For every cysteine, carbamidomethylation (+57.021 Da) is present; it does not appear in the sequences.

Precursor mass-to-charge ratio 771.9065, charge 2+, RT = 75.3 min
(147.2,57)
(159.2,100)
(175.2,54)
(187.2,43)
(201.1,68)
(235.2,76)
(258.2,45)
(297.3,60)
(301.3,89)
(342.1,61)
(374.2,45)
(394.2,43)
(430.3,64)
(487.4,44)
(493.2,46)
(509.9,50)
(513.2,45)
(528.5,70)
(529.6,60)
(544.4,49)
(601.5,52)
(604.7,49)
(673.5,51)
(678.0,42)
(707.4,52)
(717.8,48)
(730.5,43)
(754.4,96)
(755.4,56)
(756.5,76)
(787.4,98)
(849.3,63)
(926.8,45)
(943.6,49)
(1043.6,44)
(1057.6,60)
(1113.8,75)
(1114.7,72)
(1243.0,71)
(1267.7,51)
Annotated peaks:
ion	m/z
imm. W	159.2
y7	787.4
b3	301.3
b7	756.5
y10	1113.8
y11	1243.0
b4	430.3
b10	1057.6
y1	147.2
b12	1267.7
y8	943.6
Hits:
1. GGWEAVRPFGPLEK (99%)
Formula: C72H107N19O19
Precursor error: -0.4 ppm
Intensity explained: 33%
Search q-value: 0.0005
Protein: Coenzyme Q-binding protein COQ10 START domain-containing protein (DR_1590, Q9RU06)
Protein positions: 81-94
Organism: Deinococcus radiodurans
Neutral mass: 1541.798 Da
Stretches of unproven order: G1-W3, A5-V6, P8-G10, P11-L12

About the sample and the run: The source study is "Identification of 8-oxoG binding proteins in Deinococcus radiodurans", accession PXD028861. Biological source: Deinococcus radiodurans R1 = ATCC 13939 = DSM 20539. Sample conditions: strain: R1 (ATCC 13939); material: whole-cell lysate; genotype: wild type; treatment: 8-oxoG-modified RNA bait; medium: TGY; time: harvested at OD600 0.8; extract: RNA affinity pull-down eluate. Digested with trypsin. Fragmentation was done with HCD. Fragment masses are of low resolution, good to about 0.5 m/z.